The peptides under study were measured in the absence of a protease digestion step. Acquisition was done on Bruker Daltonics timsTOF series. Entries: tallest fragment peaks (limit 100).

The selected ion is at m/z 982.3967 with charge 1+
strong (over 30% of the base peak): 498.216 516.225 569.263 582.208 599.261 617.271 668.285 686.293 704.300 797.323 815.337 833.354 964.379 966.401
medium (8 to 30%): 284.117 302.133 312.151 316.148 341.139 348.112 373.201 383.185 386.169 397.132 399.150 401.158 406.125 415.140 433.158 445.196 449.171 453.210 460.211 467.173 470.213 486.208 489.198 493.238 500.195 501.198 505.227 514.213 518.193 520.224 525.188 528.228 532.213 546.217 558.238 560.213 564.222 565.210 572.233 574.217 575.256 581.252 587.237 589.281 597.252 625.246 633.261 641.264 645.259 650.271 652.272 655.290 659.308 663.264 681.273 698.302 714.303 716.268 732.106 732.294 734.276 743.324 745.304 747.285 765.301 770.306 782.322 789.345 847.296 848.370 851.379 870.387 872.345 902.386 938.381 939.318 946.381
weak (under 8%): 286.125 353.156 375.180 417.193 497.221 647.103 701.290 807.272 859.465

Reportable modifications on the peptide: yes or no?
No, none.

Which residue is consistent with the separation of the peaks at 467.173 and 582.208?
The spacing comes out at 115.035. That corresponds to aspartate (D), residue mass 115.027.

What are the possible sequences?
- AETVDTSEM: high

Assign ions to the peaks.
ion	m/z
b3	302.133
int(TVD)	316.148
b4-H2O	383.185
int(TVDT)	417.193
int(DTSE)	433.158
int(ETVD)	445.196
y4-H2O	449.171
y4	467.173
b5-H2O	498.216
b5	516.225
y5	582.208
a6	589.281
b6-H2O	599.261
b6	617.271
y6-H2O	663.264
y6	681.273
b7-H2O	686.293
b7	704.300
y7	782.322
b8-H2O	815.337
b8	833.354
precursor-H2O	964.379

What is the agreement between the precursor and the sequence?
A theoretical m/z of 982.4034 puts the error at -6.8 ppm.

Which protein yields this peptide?
Spectrin beta chain, non-erythrocytic 1 (SPTBN1, Q01082), residues 2142 to 2150.

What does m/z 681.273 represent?
mz=681.273; ion=y6; description=the last 6 residues (VDTSEM), charge 1+

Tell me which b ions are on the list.
b3, b5, b6, b7 and b8.